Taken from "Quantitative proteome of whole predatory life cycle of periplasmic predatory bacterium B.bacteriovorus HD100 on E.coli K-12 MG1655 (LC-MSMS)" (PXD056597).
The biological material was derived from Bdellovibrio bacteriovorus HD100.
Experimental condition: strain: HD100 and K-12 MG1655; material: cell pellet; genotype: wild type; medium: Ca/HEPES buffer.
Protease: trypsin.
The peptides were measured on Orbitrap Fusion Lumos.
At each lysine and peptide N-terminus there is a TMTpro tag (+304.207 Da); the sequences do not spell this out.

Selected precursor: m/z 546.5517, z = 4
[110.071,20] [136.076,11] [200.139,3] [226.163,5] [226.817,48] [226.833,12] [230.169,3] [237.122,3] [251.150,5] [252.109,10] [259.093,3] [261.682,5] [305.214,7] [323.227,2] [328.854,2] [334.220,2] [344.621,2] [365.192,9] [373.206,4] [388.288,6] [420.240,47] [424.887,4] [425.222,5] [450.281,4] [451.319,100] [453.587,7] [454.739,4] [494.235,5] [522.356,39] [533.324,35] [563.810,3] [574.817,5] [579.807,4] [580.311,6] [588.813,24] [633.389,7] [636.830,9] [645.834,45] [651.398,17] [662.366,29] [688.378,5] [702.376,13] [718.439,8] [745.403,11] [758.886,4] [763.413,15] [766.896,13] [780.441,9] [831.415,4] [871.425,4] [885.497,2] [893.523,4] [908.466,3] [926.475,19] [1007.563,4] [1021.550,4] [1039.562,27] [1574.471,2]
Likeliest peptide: DLETYLHNIEEAK
Confidence: 0.99
Other contenders: none close
Modified residues: only the fixed ones; Calculated mass: 2182.1767 Da; Intensity explained: 80%; Bond coverage: 12 of 12; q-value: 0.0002; Protein's organism: Bdellovibrio bacteriovorus; Observed mass: 2182.178 Da; Order taken from the database: none
Fragment annotation:
  110.071 immonium H
  136.076 immonium Y
  226.163 y1++
  251.150 int. LH
  252.109 int. HN
  259.093 int. EE
  261.682 y2++
  305.214 cleaved tag
  365.192 int. LHN
  420.240 b1+
  451.319 y1+
  494.235 int. HNIE
  522.356 y2+
  533.324 b2+
  563.810 y7-H2O++
  579.807 b7-H2O++
  580.311 b7-H2O++ M+1
  588.813 b7++
  633.389 y3-H2O+
  636.830 b8-H2O++
  645.834 b8++
  651.398 y3+
  662.366 b3+
  702.376 b9++
  745.403 b4-H2O+
  763.413 b4+
  766.896 b10++
  780.441 y4+
  831.415 b11++
  893.523 y5+
  908.466 b5-H2O+
  926.475 b5+
  1007.563 y6+
  1021.550 b6-H2O+
  1039.562 b6+